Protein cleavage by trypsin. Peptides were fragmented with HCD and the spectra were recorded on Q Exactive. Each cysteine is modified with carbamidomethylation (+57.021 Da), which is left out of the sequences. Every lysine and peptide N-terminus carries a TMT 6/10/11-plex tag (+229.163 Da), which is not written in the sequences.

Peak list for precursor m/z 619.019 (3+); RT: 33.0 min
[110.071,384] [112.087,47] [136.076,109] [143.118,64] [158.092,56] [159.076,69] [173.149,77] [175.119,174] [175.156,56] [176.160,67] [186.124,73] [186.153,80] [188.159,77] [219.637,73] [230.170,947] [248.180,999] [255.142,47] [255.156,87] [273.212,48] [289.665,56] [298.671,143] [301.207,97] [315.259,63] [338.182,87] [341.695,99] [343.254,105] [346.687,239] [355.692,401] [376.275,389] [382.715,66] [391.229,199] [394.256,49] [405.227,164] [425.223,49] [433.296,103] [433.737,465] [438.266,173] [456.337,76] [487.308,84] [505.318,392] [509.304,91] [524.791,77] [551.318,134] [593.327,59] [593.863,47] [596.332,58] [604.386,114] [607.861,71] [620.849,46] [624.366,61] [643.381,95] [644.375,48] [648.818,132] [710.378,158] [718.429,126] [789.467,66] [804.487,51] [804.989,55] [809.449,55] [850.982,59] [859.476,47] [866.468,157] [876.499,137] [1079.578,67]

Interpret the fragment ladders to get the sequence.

The 3+ precursor ion, m/z 619.019, has neutral mass 1854.035 Da.

y-ion ladder, read starting at the C-terminus, from H2O plus a proton (19.018):
y1 376.275: +357.257 = K(+229.16)
y2 505.318: +129.043 = E
y3 604.386: +99.068 = V
y4 718.429: +114.043 = N
y5 789.467: +71.038 = A
y6 876.499: +87.032 = S
Between the last y ion and the whole peptide (MH+): 978.54 = an unread stretch

b series, read from the N-terminus, starting from a proton (1.007):
b1 301.207: +300.200 = A with the terminal +229.16
b2 438.266: +137.059 = H
b3 509.304: +71.038 = A
b4 596.332: +87.028 = S
b5 710.378: +114.046 = N
b6 809.449: +99.071 = V
b7 866.468: +57.019 = G

Between the cleavages of b 866.468 and y 876.499, by the precursor mass: 113.08 = L/I

Match = AHASNVGISANVEK, mass (calc.) = 1854.037 Da. Caveat: nothing in these steps tells L from I.

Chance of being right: 0.99
Fragment annotation:
* 110.071 = imm H
* 159.076 = internal-AS
* 219.637 = b2++
* 230.170 = tag ion
* 255.156 = b3++
* 273.212 = a1+
* 289.665 = b4-H2O++
* 298.671 = b4++
* 301.207 = b1+
* 346.687 = b5-H2O++
* 355.692 = b5++
* 376.275 = y1+
* 405.227 = b6++
* 425.223 = b7-NH3++
* 433.737 = b7++
* 438.266 = b2+
* 487.308 = y2-H2O+
* 505.318 = y2+
* 509.304 = b3+
* 524.791 = b9-H2O++
* 596.332 = b4+
* 604.386 = y3+
* 710.378 = b5+
* 718.429 = y4+
* 789.467 = y5+
* 809.449 = b6+
* 859.476 = y6-NH3+
* 866.468 = b7+
* 876.499 = y6+